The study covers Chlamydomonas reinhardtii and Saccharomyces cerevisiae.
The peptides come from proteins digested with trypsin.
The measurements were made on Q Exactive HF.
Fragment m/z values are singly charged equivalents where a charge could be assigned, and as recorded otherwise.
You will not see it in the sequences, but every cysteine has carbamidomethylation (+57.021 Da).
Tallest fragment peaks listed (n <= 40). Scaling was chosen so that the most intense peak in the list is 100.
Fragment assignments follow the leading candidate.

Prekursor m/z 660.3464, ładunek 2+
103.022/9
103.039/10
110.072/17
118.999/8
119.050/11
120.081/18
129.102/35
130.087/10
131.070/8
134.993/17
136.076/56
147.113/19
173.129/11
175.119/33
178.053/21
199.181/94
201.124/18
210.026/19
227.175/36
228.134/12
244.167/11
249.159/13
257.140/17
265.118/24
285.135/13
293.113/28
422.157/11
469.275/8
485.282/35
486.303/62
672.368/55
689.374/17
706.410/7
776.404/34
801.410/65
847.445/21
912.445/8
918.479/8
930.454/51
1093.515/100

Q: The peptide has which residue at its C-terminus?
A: R (arginine).

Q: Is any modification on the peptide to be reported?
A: Nope.

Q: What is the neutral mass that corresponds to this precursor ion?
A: The value is 1318.678 Da, the product of (m/z − 1.00728) and 2.

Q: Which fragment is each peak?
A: 175.119 is y(1)+ | 486.303 is y(4)+ | 672.368 is y(6)+ | 801.410 is y(7)+ | 930.454 is y(8)+ | 1093.515 is y(9)+ | 227.175 is b(2)+ | 469.275 is y(4)-NH3+ | 912.445 is y(8)-H2O+ | 199.181 is a(2)+ | 265.118 is internal YE-CO | 293.113 is internal YE | 422.157 is internal YEE | 136.076 is imm Y

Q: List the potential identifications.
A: LIYEEGEPLTR
Match confidence: very high, 99%
Could also be: -

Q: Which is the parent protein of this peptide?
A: Putative ATP-dependent RNA helicase ECM32 (ECM32, P32644, Saccharomyces cerevisiae), residues 456 to 466.

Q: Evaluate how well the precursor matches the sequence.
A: Theoretical m/z = 660.3457, thus error = +1.0 ppm.

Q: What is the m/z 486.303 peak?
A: The signal at m/z 486.303 corresponds to y(4)+, namely the last 4 residues (PLTR), charge 1+.

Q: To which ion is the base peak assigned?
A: Assignment for m/z 1093.515: y(9)+, i.e. the last 9 residues (YEEGEPLTR), charge 1+.